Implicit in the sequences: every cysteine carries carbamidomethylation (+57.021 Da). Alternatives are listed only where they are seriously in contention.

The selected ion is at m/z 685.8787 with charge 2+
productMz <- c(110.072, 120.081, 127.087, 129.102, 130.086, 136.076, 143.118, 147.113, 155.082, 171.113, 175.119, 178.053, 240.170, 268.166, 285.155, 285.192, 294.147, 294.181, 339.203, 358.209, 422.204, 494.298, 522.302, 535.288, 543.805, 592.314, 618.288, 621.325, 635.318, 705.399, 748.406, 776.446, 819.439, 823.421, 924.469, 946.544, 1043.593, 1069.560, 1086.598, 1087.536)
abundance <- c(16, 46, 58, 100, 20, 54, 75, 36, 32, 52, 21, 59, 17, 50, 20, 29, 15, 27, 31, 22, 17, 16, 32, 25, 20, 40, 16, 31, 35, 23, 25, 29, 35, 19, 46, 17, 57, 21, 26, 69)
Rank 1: GLNPGLAIGEMK(carb)K
Assignment confidence: medium
Precursor neutral mass: 1369.743 Da
Peak labels:
| m/z | ion |
|---|---|
| 129.102 | y1-H2O+ |
| 130.086 | y1-NH3+ |
| 143.118 | a2+ |
| 147.113 | y1+ |
| 171.113 | b2+ |
| 268.166 | int. PGL |
| 285.155 | b3+ |
| 339.203 | int. PGLA |
| 422.204 | b5-NH3+ |
| 535.288 | b6-NH3+ |
| 543.805 | y10++ |
| 592.314 | y11-NH3++ |
| 618.288 | y5-NH3+ |
| 635.318 | y5+ |
| 748.406 | y6+ |
| 819.439 | y7+ |
| 1086.598 | y10+ |

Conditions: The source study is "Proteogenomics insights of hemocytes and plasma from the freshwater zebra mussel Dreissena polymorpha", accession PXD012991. The sample was obtained from Dreissena polymorpha. Cleaved with trypsin. The spectra were recorded on Q Exactive.